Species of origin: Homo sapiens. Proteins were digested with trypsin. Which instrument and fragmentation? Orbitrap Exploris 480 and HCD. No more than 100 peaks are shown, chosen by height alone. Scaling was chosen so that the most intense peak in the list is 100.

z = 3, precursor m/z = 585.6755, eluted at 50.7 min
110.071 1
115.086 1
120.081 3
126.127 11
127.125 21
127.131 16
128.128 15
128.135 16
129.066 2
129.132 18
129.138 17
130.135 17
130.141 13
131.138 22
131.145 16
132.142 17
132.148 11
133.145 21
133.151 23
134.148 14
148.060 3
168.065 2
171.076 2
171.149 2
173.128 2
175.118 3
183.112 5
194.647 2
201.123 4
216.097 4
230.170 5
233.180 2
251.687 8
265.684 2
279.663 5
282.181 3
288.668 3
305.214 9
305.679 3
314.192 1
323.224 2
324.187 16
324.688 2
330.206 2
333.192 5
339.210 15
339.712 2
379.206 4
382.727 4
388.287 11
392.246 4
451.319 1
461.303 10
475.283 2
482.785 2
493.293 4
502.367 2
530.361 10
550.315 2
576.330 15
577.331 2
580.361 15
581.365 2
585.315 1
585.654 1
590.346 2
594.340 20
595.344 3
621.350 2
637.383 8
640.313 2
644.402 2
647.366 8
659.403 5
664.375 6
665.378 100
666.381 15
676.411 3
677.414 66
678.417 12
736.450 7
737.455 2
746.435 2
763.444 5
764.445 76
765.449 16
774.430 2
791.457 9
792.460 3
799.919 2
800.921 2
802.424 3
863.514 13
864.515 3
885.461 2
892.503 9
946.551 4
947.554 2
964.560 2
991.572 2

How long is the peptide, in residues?
Residues: 11.

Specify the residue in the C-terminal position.
Glutamate, symbol E.

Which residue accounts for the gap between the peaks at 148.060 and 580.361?
Measured gap 432.301 versus residue mass 432.302: a match to lysine (K) with a TMTpro tag.

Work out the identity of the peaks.
reporter at 126.127, reporter at 127.125, reporter at 127.131, reporter at 128.128, reporter at 128.135, reporter at 129.132, reporter at 129.138, reporter at 130.135, reporter at 130.141, reporter at 131.138, reporter at 131.145, reporter at 132.142, reporter at 132.148, reporter at 133.145, reporter at 133.151, reporter at 134.148, y1 at 148.060, int. VT-CO at 173.128, int. VT-H2O at 183.112, int. VT at 201.123, int. TN at 216.097, tag ion at 305.214, y3-H2O 2+ at 330.206, y3 2+ at 339.210, y3 2+ 13C at 339.712, b1 at 392.246, b2-H2O at 475.283, b2 at 493.293, int. PK[+304.2071]-CO at 502.367, int. PK[+304.2071] at 530.361, b3-H2O at 576.330, b3-H2O 13C at 577.331, y2 at 580.361, y2 13C at 581.365, b3 at 594.340, b3 13C at 595.344, a4 at 637.383, int. NPK[+304.2071] at 644.402, b4-H2O at 647.366, y3-H2O at 659.403, b4 at 665.378, b4 13C at 666.381, y3 at 677.414, y3 13C at 678.417, a5 at 736.450, a5 13C at 737.455, b5-H2O at 746.435, b5 at 764.445, b5 13C at 765.449, y4-NH3 at 774.430, y4 at 791.457, y4 13C at 792.460, b6 at 863.514, b6 13C at 864.515, y5 at 892.503, b7-H2O at 946.551, b7-H2O 13C at 947.554, b7 at 964.560, y6 at 991.572

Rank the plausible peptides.
[+304.2071]-STTAVVTNPK[+304.2071]E, probability 99%

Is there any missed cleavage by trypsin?
Yes: after K10 (1 in all).

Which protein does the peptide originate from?
Transthyretin (TTR, P02766), residues 137 to 147.

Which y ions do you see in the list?
y1, y2, y3, y4, y5 and y6.